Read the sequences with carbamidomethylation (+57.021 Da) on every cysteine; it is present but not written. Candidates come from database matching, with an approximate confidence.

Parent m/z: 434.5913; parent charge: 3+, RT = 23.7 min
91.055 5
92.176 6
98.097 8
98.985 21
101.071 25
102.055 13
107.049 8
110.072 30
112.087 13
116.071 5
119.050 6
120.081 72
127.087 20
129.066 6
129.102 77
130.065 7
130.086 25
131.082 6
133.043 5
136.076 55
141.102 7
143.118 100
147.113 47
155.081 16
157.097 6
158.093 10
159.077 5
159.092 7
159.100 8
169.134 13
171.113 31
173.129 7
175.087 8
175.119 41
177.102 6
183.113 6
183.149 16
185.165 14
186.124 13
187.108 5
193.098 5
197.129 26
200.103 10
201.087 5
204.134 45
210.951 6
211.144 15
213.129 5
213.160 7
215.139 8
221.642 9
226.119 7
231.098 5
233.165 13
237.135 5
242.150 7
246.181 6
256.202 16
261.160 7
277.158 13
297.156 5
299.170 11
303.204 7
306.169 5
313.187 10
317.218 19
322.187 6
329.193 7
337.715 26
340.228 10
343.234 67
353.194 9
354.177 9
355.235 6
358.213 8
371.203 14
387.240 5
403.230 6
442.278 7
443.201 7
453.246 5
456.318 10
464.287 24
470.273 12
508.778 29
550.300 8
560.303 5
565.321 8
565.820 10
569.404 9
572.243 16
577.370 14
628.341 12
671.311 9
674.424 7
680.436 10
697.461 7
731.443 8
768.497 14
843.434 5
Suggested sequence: KANGVTGPLFLGK
Chance of being right: 99%
PTMs: none | Mass error: +1.3 ppm | Intensity explained: 33% | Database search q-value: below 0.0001 | Organism: Aliivibrio salmonicida | Measured neutral mass: 1300.752 Da
Matched peaks: 147.11 (y1), 204.13 (y2), 317.22 (y3), 464.29 (y4), 577.37 (y5), 674.42 (y6), 337.72 (y6 2+), 731.44 (y7), 371.20 (b4), 470.27 (b5), 628.34 (b7), 129.10 (y1-H2O), 130.09 (y1-NH3), 186.12 (y2-H2O), 187.11 (y2-NH3), 183.11 (b2-NH3), 297.16 (b3-NH3), 353.19 (b4-H2O), 354.18 (b4-NH3), 177.10 (b4-H2O 2+), 453.25 (b5-NH3), 277.16 (b6-H2O 2+), 442.28 (a5), 358.21 (int PLF), 120.08 (Imm-F)

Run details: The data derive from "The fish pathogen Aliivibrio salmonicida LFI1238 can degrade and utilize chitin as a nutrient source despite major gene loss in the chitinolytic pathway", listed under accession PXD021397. Organism of origin: Aliivibrio salmonicida LFI1238. Conditions of this sample: strain: LFI1238; medium: minimal medium with 1% beta-chitin as sole carbon source; time: mid-exponential phase. Protease: trypsin. The fragmentation method was HCD, and the measurements were made on Q Exactive.